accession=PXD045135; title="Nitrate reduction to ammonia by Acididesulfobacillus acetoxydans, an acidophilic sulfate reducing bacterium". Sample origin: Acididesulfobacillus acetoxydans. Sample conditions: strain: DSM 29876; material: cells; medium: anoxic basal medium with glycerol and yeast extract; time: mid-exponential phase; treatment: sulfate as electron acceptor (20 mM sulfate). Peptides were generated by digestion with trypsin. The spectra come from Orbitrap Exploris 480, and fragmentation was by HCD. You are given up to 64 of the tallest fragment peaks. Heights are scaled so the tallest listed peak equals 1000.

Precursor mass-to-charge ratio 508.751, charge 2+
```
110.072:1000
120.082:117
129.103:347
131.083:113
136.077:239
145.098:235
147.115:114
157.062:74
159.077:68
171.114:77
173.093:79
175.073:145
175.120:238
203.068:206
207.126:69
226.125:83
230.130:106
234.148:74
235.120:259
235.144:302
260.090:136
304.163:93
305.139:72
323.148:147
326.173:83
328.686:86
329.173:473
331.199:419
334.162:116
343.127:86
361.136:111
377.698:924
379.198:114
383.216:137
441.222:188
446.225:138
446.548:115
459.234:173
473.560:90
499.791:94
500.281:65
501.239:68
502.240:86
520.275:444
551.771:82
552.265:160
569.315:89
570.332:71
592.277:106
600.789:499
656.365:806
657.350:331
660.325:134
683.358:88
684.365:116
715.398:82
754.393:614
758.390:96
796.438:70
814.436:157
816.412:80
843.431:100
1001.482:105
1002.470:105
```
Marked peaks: y(1)-H2O+ 129.103; y(1)+ 147.115; a(2)+ 175.073; b(2)+ 203.068; y(2)+ 234.148; b(3)+ 260.090; internal-PID 326.173; y(6)++ 328.686; y(3)+ 331.199; b(4)-H2O+ 343.127; b(4)+ 361.136; y(4)+ 446.225; y(6)+ 656.365; y(8)+ 814.436
Top candidate: SDGTPIDPSK
Probability correct: 99%
Bond coverage: 7 of 9 | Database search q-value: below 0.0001 | Protein match: Bacterial capsule synthesis protein PGA_cap YfkN (DEACI_0585, A0A8S0WNU7) | Protein positions: 472-481 | Order taken from the database: S1-D2, P5-I6